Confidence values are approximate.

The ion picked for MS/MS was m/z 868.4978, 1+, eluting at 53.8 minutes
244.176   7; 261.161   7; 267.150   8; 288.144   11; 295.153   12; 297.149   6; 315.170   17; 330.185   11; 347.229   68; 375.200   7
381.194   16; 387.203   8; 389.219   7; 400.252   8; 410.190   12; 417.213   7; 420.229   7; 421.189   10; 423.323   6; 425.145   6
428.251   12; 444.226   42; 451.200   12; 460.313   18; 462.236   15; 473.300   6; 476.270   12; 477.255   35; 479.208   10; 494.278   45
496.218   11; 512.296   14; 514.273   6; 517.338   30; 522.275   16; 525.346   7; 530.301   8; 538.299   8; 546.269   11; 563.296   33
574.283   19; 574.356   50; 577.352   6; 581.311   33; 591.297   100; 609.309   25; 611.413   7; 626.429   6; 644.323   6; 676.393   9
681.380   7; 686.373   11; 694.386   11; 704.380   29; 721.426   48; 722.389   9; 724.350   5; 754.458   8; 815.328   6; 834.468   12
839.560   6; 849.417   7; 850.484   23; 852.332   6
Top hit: FFGGLSIK
How sure: 0.98
PTMs: none; Elemental formula: C43H65N9O10; Calculated mass: 867.4854 Da; Precursor error: +5.9 ppm; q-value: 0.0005; Observed mass: 867.491 Da; Stretches of unproven order: none
Labelled peaks:
* 267.15 = a2
* 315.17 = GGLS internal
* 347.23 = y3
* 375.20 = FGGL internal
* 460.31 = y4
* 494.28 = a5
* 517.34 = y5
* 522.28 = b5
* 574.36 = y6
* 581.31 = a6
* 591.30 = b6-H2O
* 609.31 = b6
* 694.39 = a7
* 704.38 = b7-H2O
* 721.43 = y7
* 722.39 = b7
* 850.48 = parent-H2O

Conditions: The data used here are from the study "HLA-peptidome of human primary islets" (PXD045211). The sample material stems from Homo sapiens. Experimental condition: material: pancreatic islets; clinical group: non-diabetic donor; treatment: none (untreated); extract: HLA class I-bound peptides (W6/32 immunoprecipitation). The peptides under study were measured in the absence of a protease digestion step. Data acquired on timsTOF SCP.